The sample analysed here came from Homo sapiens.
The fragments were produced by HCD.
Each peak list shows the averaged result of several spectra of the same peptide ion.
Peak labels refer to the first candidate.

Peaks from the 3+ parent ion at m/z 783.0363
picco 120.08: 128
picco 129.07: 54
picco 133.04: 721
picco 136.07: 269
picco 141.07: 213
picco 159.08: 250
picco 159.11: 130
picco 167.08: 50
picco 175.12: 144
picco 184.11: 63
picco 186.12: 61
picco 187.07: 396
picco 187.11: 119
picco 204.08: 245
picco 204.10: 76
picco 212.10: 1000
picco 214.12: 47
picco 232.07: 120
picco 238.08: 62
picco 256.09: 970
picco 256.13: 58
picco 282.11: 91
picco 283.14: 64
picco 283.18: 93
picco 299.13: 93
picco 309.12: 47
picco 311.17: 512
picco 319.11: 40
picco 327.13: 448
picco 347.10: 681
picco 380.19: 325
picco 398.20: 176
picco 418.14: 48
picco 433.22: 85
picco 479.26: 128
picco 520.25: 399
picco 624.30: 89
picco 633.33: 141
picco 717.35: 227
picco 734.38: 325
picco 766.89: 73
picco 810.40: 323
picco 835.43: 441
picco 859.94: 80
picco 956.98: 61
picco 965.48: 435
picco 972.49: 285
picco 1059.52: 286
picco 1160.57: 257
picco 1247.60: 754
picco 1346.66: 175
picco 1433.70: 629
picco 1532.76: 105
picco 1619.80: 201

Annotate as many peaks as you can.
m/z 133.04: immonium C(cam)
m/z 159.08: a2
m/z 159.11: int VS-CO
m/z 175.12: y1
m/z 184.11: int PN-CO
m/z 186.12: int NV-CO
m/z 187.07: b2
m/z 187.11: int VS
m/z 204.08: int C(+57.02)A-CO
m/z 212.10: int PN
m/z 214.12: int NV
m/z 232.07: int C(+57.02)A
m/z 283.14: int APN
m/z 311.17: int PNV
m/z 319.11: a3
m/z 347.10: b3
m/z 398.20: int PNVS
m/z 418.14: b4
m/z 433.22: y5
m/z 520.25: y6
m/z 624.30: y13^2
m/z 633.33: y7
m/z 717.35: y15^2
m/z 734.38: y8
m/z 766.89: y16^2
m/z 810.40: y17^2
m/z 835.43: y9
m/z 859.94: y18^2
m/z 956.98: y20-NH3^2
m/z 965.48: y20^2
m/z 972.49: y10
m/z 1059.52: y11
m/z 1160.57: y12
m/z 1247.60: y13
m/z 1346.66: y14
m/z 1433.70: y15
m/z 1532.76: y16
m/z 1619.80: y17

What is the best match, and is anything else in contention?
#1 GEC(+57.02)APNVSVSVSTSHTTISGGGSR 99%

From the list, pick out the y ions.
y1, y5, y6, y7, y8, y9, y10, y11, y12, y13, y14, y15, y16, y17, y18 and y20.

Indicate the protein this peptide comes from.
Keratin, type II cytoskeletal 1 (KRT1, P04264), residues 495 to 518.